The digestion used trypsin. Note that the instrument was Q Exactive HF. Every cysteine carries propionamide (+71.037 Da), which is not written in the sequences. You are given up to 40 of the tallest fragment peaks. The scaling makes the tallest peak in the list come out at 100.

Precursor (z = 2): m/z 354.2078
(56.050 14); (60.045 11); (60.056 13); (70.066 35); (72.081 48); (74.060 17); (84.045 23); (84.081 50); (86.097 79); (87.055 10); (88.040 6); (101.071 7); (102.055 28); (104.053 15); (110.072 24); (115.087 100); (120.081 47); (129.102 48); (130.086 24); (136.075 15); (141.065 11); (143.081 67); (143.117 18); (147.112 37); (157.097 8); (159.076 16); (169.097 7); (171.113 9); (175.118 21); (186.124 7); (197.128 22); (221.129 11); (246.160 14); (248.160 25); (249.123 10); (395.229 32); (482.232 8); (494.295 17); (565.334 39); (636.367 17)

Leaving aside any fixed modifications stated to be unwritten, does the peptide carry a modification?
Nope.

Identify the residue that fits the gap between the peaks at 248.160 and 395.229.
Gap: 147.069 | Match: phenylalanine (F) | Residue mass: 147.068

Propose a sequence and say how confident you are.
AAAVFTK
How sure: high, 99%

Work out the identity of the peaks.
72.081: V immonium | 74.060: T immonium | 84.081: K-NH3 immonium | 115.087: a2 | 120.081: F immonium | 129.102: y1-H2O | 130.086: y1-NH3 | 143.081: b2 | 143.117: AV-CO internal | 147.112: y1 | 171.113: AV internal | 186.124: a3 | 221.129: FT-CO internal | 248.160: y2 | 249.123: FT internal | 395.229: y3 | 494.295: y4 | 565.334: y5 | 636.367: y6

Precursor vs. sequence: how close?
Calc. m/z 354.2080, error -0.5 ppm.